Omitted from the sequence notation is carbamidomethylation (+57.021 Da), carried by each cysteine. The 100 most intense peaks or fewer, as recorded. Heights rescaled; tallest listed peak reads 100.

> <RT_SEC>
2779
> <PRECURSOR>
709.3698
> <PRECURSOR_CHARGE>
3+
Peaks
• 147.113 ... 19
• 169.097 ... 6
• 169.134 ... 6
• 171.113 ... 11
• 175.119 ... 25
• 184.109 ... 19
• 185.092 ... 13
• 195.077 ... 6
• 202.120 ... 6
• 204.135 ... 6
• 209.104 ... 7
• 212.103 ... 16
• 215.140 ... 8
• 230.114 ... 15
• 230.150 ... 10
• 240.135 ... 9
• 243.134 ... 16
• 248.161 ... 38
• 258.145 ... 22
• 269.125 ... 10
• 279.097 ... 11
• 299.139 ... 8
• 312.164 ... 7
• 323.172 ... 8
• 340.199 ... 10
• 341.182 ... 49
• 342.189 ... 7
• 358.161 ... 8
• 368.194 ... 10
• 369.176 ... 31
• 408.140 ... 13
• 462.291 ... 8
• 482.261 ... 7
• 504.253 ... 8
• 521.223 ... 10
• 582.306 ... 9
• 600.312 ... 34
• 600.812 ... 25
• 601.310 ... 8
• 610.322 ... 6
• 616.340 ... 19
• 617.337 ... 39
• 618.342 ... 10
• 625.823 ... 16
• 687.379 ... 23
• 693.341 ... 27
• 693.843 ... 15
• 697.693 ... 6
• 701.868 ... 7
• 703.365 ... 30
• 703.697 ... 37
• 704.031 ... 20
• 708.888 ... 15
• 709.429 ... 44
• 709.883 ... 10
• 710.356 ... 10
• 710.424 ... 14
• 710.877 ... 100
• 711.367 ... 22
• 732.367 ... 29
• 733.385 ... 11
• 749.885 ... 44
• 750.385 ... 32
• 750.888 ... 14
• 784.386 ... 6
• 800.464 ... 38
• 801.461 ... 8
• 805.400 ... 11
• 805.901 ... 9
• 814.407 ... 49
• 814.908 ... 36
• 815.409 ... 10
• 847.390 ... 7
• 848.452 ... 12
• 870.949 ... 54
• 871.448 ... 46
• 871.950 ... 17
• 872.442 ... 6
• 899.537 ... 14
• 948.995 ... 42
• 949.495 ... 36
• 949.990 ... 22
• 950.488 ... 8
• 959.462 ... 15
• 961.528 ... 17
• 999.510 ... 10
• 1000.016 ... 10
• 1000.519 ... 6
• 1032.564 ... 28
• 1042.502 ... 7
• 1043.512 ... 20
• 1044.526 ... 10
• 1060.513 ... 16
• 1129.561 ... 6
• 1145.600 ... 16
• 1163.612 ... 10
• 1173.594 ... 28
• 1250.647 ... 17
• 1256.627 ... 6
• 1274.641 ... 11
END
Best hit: QTGVLELADRPVDDLSGGQR
Match probability: 0.99
Other possibilities: nothing close
Mass error: +5.3 ppm; Bonds covered: 13 of 19
Fragment annotation: y1 at 175.12, a2 at 202.12, b2-H2O at 212.10, internal-LE-CO at 215.14, b2 at 230.11, internal-TGV-H2O at 240.14, internal-LE at 243.13, internal-TGV at 258.15, b3-H2O at 269.13, y3-H2O at 342.19, b4-H2O at 368.19, b4-NH3 at 369.18, b5-NH3 at 482.26, y5 at 504.25, b11-NH3^2 at 582.31, y11^2 at 600.31, y11^2 13C at 600.81, y11^2 13C2 at 601.31, b6-H2O at 610.32, y6 at 617.34, y6 13C at 618.34, y13^2 at 693.34, y13^2 13C at 693.84, precursor-H2O^3 at 703.37, precursor-H2O^3 13C at 703.70, precursor-H2O^3 13C2 at 704.03, y7 at 732.37, y14^2 at 749.89, y14^2 13C at 750.39, y14^2 13C2 at 750.89, y15-H2O^2 at 805.40, y15-H2O^2 13C at 805.90, y15^2 at 814.41, y15^2 13C at 814.91, y15^2 13C2 at 815.41, y8 at 847.39, y16^2 at 870.95, y16^2 13C at 871.45, y16^2 13C2 at 871.95, y18^2 at 949.00, y18^2 13C at 949.50, y18^2 13C2 at 949.99, y18^2 13C3 at 950.49, y19^2 at 999.51, y19^2 13C at 1000.02, y19^2 13C2 at 1000.52, y10 at 1043.51, b11-NH3 at 1163.61

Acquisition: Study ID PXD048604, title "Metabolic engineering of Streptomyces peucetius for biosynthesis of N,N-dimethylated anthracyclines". Sample source (organism): Streptomyces peucetius subsp. caesius. Peptides were generated by digestion with trypsin. Which instrument and fragmentation? Q Exactive HF and HCD.